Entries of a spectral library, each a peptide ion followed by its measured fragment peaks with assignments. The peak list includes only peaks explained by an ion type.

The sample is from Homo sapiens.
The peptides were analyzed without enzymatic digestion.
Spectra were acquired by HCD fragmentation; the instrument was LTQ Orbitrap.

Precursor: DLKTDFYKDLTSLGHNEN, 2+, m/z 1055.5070
x=1046.992; intensity=100; assignment=p-NH3++
x=573.285; intensity=79; assignment=b5
x=201.122; intensity=76; assignment=a2
x=110.071; intensity=71; assignment=immonium H
x=513.202; intensity=65; assignment=y4
x=570.226; intensity=62; assignment=y5
x=924.958; intensity=61; assignment=b16++
x=458.260; intensity=58; assignment=b4
x=989.475; intensity=51; assignment=b17++
x=553.197; intensity=46; assignment=y5-NH3
x=120.080; intensity=45; assignment=immonium F
x=1390.650; intensity=44; assignment=y12
x=770.335; intensity=43; assignment=y7
x=1227.597; intensity=43; assignment=y11
x=1597.810; intensity=42; assignment=b14
x=244.091; intensity=40; assignment=y2-H2O
x=883.408; intensity=40; assignment=b7
x=871.391; intensity=39; assignment=y8
x=195.087; intensity=38; assignment=internal-GH
x=980.976; intensity=36; assignment=b17-NH3++
x=1540.770; intensity=35; assignment=b13
x=1126.528; intensity=33; assignment=b9
x=984.472; intensity=31; assignment=y9
x=967.449; intensity=28; assignment=y9-NH3
x=1537.711; intensity=28; assignment=y13
x=720.354; intensity=28; assignment=b6
x=683.305; intensity=27; assignment=y6
x=263.101; intensity=26; assignment=internal-DF
Conf.: very high

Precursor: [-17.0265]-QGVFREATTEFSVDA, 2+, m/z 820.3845
x=1102.510; intensity=100; assignment=b10
x=120.080; intensity=60; assignment=immonium F
x=1318.601; intensity=46; assignment=b12-H2O
x=973.469; intensity=29; assignment=b9
x=205.081; intensity=27; assignment=y2
x=1336.611; intensity=25; assignment=b12
x=872.422; intensity=23; assignment=b8
x=1249.578; intensity=23; assignment=b11
x=771.373; intensity=21; assignment=b7
x=955.460; intensity=18; assignment=b9-H2O
x=159.112; intensity=18; assignment=internal-SV-CO
x=1074.514; intensity=17; assignment=a10
x=187.107; intensity=14; assignment=internal-SV
x=1221.579; intensity=12; assignment=a11
x=1407.684; intensity=11; assignment=a13
x=215.101; intensity=11; assignment=internal-VD
x=1308.615; intensity=11; assignment=a12
x=302.132; intensity=10; assignment=internal-EAT
x=700.337; intensity=10; assignment=b6
x=854.413; intensity=10; assignment=b8-H2O
x=231.096; intensity=9; assignment=internal-TE
x=571.295; intensity=8; assignment=b5
x=187.070; intensity=8; assignment=y2-H2O
x=235.106; intensity=8; assignment=internal-FS
x=449.200; intensity=7; assignment=internal-FSVD
x=217.096; intensity=7; assignment=internal-FS-H2O
x=304.148; intensity=7; assignment=y3
x=1084.499; intensity=6; assignment=b10-H2O
x=478.234; intensity=6; assignment=b9-H2O++
x=743.383; intensity=5; assignment=a7
x=668.808; intensity=4; assignment=b12++
x=1435.685; intensity=4; assignment=b13
x=844.424; intensity=4; assignment=a8
x=203.101; intensity=4; assignment=internal-TT
Conf.: very high

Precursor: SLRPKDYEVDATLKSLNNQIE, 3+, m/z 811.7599
x=1087.062; intensity=100; assignment=b19++
x=602.301; intensity=86; assignment=b10++
x=357.222; intensity=78; assignment=b3
x=261.143; intensity=77; assignment=y2
x=697.396; intensity=67; assignment=b6
x=1023.032; intensity=64; assignment=b18++
x=989.502; intensity=63; assignment=b8
x=148.060; intensity=56; assignment=y1
x=1078.551; intensity=53; assignment=b19-NH3++
x=544.787; intensity=49; assignment=b9++
x=1203.596; intensity=45; assignment=b10
x=495.254; intensity=45; assignment=b8++
x=966.014; intensity=45; assignment=b17++
x=173.128; intensity=42; assignment=a2
x=852.448; intensity=42; assignment=b15++
x=1488.764; intensity=41; assignment=b13
x=136.075; intensity=41; assignment=immonium Y
x=744.884; intensity=36; assignment=b13++
x=679.337; intensity=35; assignment=b12-H2O++
x=637.818; intensity=33; assignment=b11++
x=736.384; intensity=25; assignment=b13-H2O++ isotope
x=909.489; intensity=24; assignment=b16++ isotope
x=243.107; intensity=23; assignment=internal-NQ
x=201.123; intensity=22; assignment=b2
x=1274.631; intensity=22; assignment=b11
x=1014.522; intensity=22; assignment=b18-NH3++
x=957.500; intensity=22; assignment=b17-NH3++
x=735.881; intensity=20; assignment=b13-H2O++
x=1375.681; intensity=19; assignment=b12
x=1460.765; intensity=19; assignment=a13
x=908.985; intensity=19; assignment=b16++
x=582.369; intensity=19; assignment=b5
x=808.937; intensity=18; assignment=b14++
x=860.459; intensity=18; assignment=b7
x=899.989; intensity=18; assignment=b16-H2O++
x=430.733; intensity=18; assignment=b7++
x=1058.582; intensity=17; assignment=y9
x=945.498; intensity=17; assignment=y8
x=371.190; intensity=17; assignment=y3-H2O
Conf.: very high

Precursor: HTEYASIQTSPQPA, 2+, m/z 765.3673
x=187.107; intensity=100; assignment=y2
x=226.117; intensity=53; assignment=internal-PQ
x=784.360; intensity=15; assignment=b7-H2O
x=930.429; intensity=14; assignment=b8
x=1118.507; intensity=14; assignment=b10
x=1343.617; intensity=14; assignment=b12
x=412.217; intensity=14; assignment=y4
x=802.369; intensity=14; assignment=b7
x=110.071; intensity=13; assignment=immonium H
x=1100.494; intensity=13; assignment=b10-H2O
x=689.285; intensity=12; assignment=b6
x=602.253; intensity=11; assignment=b5
x=671.274; intensity=10; assignment=b6-H2O
x=239.113; intensity=7; assignment=b2
x=395.190; intensity=6; assignment=y4-NH3
x=198.123; intensity=6; assignment=internal-PQ-CO
x=1031.472; intensity=6; assignment=b9
x=1013.462; intensity=6; assignment=b9-H2O
x=531.217; intensity=6; assignment=b4
x=1326.596; intensity=5; assignment=b12-NH3
x=430.227; intensity=4; assignment=internal-SIQT
x=507.236; intensity=4; assignment=b9-H2O++
x=774.376; intensity=4; assignment=a7
x=912.412; intensity=4; assignment=b8-H2O
x=136.075; intensity=4; assignment=immonium Y
x=499.250; intensity=4; assignment=y5
x=1325.602; intensity=3; assignment=b12-H2O
x=313.149; intensity=3; assignment=internal-SPQ
x=297.155; intensity=3; assignment=y3-H2O
x=368.154; intensity=3; assignment=b3
x=1090.509; intensity=3; assignment=a10
x=584.242; intensity=3; assignment=b5-H2O
x=298.137; intensity=2; assignment=y3-NH3
x=392.683; intensity=2; assignment=b7-H2O++
x=185.091; intensity=2; assignment=internal-SP
x=550.751; intensity=2; assignment=b10-H2O++
x=1215.565; intensity=2; assignment=b11
Conf.: very high

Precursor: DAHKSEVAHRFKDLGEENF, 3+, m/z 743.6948
x=110.071; intensity=100; assignment=immonium H
x=120.080; intensity=95; assignment=immonium F
x=324.129; intensity=80; assignment=b3
x=975.475; intensity=57; assignment=b9
x=738.018; intensity=45; assignment=p-NH3+++
x=953.464; intensity=37; assignment=y16++
x=166.086; intensity=35; assignment=y1
x=761.383; intensity=35; assignment=b13++
x=280.127; intensity=34; assignment=y2
x=306.118; intensity=33; assignment=b3-H2O
x=910.957; intensity=31; assignment=b16++
x=846.439; intensity=31; assignment=b15++
x=817.920; intensity=29; assignment=b14++
x=452.224; intensity=27; assignment=b4
x=889.426; intensity=26; assignment=y15++
x=682.005; intensity=24; assignment=y17+++ isotope
x=566.283; intensity=24; assignment=b10++
x=263.102; intensity=24; assignment=y2-NH3
x=703.868; intensity=22; assignment=b12++
x=159.075; intensity=18; assignment=a2
x=966.465; intensity=17; assignment=b17-H2O++
x=681.672; intensity=17; assignment=y17+++
x=838.408; intensity=16; assignment=b8
Conf.: very high

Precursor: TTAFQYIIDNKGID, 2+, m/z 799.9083
x=256.128; intensity=100; assignment=b3-H2O
x=185.091; intensity=70; assignment=b2-H2O
x=774.396; intensity=62; assignment=y7
x=1050.542; intensity=54; assignment=y9
x=661.312; intensity=48; assignment=y6
x=887.479; intensity=42; assignment=y8
x=546.286; intensity=40; assignment=y5
x=274.138; intensity=39; assignment=b3
x=276.133; intensity=36; assignment=internal-FQ
x=120.080; intensity=30; assignment=immonium F
x=203.102; intensity=28; assignment=b2
x=528.275; intensity=28; assignment=y5-H2O
x=432.243; intensity=27; assignment=y4
x=347.169; intensity=24; assignment=internal-AFQ
x=175.107; intensity=23; assignment=a2
x=1161.575; intensity=21; assignment=y10-NH3
x=243.144; intensity=19; assignment=internal-NK
x=393.211; intensity=18; assignment=a4
x=421.206; intensity=17; assignment=b4
x=191.117; intensity=17; assignment=internal-AF-CO
x=712.325; intensity=15; assignment=b6
x=219.112; intensity=14; assignment=internal-AF
x=439.195; intensity=13; assignment=internal-FQY
x=1178.597; intensity=13; assignment=y10
x=510.230; intensity=11; assignment=internal-AFQY
x=471.254; intensity=11; assignment=internal-IDNK
x=358.170; intensity=11; assignment=internal-DNK
x=1325.666; intensity=11; assignment=y11
x=1352.680; intensity=10; assignment=b12
x=694.316; intensity=10; assignment=b6-H2O
x=531.254; intensity=10; assignment=b5-H2O
x=549.264; intensity=10; assignment=b5
x=415.191; intensity=10; assignment=internal-DNKG
x=343.159; intensity=10; assignment=internal-IDN
x=413.249; intensity=9; assignment=internal-NKGI
x=292.127; intensity=9; assignment=internal-QY
x=1033.517; intensity=9; assignment=y9-NH3
x=405.211; intensity=8; assignment=internal-QYI
x=403.196; intensity=8; assignment=b4-H2O
x=1396.705; intensity=8; assignment=y12
x=136.075; intensity=8; assignment=immonium Y
x=277.154; intensity=7; assignment=internal-YI
x=825.409; intensity=7; assignment=b7
x=580.800; intensity=7; assignment=y10-H2O++
Conf.: very high